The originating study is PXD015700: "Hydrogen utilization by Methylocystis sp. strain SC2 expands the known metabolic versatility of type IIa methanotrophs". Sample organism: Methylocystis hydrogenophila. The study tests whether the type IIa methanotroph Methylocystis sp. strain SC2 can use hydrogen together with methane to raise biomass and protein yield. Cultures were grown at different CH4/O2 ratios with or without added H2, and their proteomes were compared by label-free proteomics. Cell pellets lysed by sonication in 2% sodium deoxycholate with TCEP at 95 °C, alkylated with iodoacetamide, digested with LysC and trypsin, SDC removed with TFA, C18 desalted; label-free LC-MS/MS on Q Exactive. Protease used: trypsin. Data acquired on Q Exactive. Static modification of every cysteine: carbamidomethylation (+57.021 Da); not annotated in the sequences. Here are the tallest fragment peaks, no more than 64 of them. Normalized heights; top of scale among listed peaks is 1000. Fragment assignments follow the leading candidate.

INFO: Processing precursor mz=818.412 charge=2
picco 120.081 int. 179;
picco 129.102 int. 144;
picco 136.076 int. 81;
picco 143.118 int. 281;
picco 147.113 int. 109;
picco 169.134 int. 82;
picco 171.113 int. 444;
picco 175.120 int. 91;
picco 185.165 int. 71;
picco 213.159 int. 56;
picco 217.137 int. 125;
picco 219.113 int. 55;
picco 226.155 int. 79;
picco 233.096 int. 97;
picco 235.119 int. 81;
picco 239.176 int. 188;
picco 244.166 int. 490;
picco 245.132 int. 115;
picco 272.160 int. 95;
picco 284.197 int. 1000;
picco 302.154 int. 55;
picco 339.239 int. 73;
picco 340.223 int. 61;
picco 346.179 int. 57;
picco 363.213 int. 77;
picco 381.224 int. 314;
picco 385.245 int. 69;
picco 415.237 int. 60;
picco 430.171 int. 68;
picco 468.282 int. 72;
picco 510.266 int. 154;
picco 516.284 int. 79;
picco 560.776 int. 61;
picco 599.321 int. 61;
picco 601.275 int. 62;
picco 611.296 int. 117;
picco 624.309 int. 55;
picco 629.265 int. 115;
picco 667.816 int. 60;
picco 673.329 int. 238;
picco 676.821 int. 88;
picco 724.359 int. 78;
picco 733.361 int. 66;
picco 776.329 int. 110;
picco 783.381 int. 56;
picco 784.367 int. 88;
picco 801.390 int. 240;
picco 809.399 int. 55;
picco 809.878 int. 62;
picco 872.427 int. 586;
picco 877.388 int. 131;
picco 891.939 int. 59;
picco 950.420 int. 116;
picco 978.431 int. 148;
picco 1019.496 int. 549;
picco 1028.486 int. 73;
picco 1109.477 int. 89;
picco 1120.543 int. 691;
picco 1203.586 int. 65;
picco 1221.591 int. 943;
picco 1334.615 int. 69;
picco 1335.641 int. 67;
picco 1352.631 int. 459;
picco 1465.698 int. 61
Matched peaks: y1 147.11, y2 244.17, y3 381.22, y4 510.27, y5 673.33, y6 801.39, y7 872.43, y8 1019.50, y9 1120.54, y9++ 560.78, y10 1221.59, y10++ 611.30, y11 1352.63, y11++ 676.82, y12++ 733.36, b2 171.11, b3 284.20, b4 415.24, b5 516.28, y1-H2O 129.10, y2-H2O 226.16, y3-H2O 363.21, y6-H2O 783.38, y6-NH3 784.37, y10-H2O 1203.59, y11-H2O 1334.62, y11-H2O++ 667.82, y12-H2O++ 724.36, b6-H2O 599.32, a2 143.12, internal LM-CO 217.14, internal FA 219.11, internal MT 233.10, internal HP 235.12, internal LM 245.13, internal LMT 346.18, internal YEH 430.17, imm F 120.08, imm Y 136.08
Likeliest peptide: GLLMTTFAQYEHPK [almost certain, 99%]
Mods: none
Formula: C75H114N18O21S
Backbone bonds with an ion: 12 of 13
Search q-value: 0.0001
Precursor neutral mass: 1634.809 Da